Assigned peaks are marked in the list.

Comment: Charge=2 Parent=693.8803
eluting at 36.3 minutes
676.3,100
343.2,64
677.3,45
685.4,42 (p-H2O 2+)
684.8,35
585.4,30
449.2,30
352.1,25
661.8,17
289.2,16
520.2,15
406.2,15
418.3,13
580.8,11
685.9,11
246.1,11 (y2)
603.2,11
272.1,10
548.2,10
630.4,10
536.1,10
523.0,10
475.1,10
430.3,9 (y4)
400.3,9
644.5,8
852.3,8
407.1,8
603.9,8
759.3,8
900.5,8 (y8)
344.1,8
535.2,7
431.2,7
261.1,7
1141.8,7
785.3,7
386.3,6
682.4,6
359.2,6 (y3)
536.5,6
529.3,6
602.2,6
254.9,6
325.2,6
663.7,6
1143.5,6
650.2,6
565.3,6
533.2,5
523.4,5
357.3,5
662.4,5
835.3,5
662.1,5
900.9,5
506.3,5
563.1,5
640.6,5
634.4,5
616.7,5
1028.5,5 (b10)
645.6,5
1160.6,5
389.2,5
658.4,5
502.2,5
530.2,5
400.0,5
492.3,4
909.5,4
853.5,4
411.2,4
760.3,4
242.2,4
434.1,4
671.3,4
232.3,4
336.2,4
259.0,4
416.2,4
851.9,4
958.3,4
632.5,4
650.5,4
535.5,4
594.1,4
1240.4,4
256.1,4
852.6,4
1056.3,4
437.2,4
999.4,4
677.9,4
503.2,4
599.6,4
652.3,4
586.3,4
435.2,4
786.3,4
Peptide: KDGSVVQQDALVK
Chance of being right: 90%
Formula: C59H103N17O21; Bond coverage: 4 of 12; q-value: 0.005; Source protein: Uncharacterized protein (AB1Y20_004801, A0AB34IXJ8); Location: 310-322; Species: Prymnesium parvum

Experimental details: The sample is from Prymnesium parvum. Conditions of this sample: strain: 12B1; material: lyophilized cell pellet; extract: tryptic peptides (urea/SDS lysate). Proteins were proteolysed with trypsin. Precursors were fragmented using CID; instrument: Orbitrap Fusion. Fragment m/z values are accurate only to about 0.5.